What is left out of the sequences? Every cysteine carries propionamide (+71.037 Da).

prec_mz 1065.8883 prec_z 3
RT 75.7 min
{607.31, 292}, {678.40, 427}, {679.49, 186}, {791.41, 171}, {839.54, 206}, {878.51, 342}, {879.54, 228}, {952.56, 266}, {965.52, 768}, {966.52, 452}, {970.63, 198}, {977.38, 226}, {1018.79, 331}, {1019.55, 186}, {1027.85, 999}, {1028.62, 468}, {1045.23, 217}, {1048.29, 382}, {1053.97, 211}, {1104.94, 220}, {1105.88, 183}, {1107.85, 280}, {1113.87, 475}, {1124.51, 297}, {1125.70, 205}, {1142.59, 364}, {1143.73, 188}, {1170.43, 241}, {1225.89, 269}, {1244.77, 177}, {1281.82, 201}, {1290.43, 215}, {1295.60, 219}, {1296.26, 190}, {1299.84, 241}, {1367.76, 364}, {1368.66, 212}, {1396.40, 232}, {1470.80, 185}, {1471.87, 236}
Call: ITVATLEEITATQVTSGISDTVSSIANSSATK [0.90]
Calculated mass: 3194.6406 Da; Precursor mass error: +0.8 ppm; Cleavages seen: 11 of 31; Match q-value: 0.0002; Precursor neutral mass: 3194.643 Da; Order not fixed by the main ion series: I1-E8, T10-A11, Q13-V14, T15-I18, S19-V22, N27-K32
Peak assignments: {"y6": 607.31, "y7": 678.40, "y7 13C": 679.49, "y8": 791.41, "b8-H2O": 839.54, "y9": 878.51, "y9 13C": 879.54, "b9-H2O": 952.56, "y10": 965.52, "y10 13C": 966.52, "b9": 970.63, "y20++": 977.38, "y21++": 1027.85, "y23++": 1113.87, "b11": 1142.59, "b11 13C": 1143.73, "y24++": 1170.43, "b26++": 1295.60, "y14": 1367.76, "y14 13C": 1368.66, "b14": 1470.80}

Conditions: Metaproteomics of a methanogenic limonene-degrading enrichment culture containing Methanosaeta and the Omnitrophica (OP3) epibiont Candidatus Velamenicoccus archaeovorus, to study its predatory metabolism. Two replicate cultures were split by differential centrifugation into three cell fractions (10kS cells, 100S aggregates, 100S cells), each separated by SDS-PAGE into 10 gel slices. Sample details: run type: fraction series; organism: Methanosaeta and Candidatus Velamenicoccus archaeovorus (enrichment culture); material: cells; medium: methanogenic medium with limonene as carbon source; extract: 10 000 S pellet (10kS cells); fraction: gel slice 02. Protein cleavage by trypsin. Instrument = LTQ Orbitrap Velos; fragmentation = CID. The fragment scans are low resolution (about ±0.5 m/z).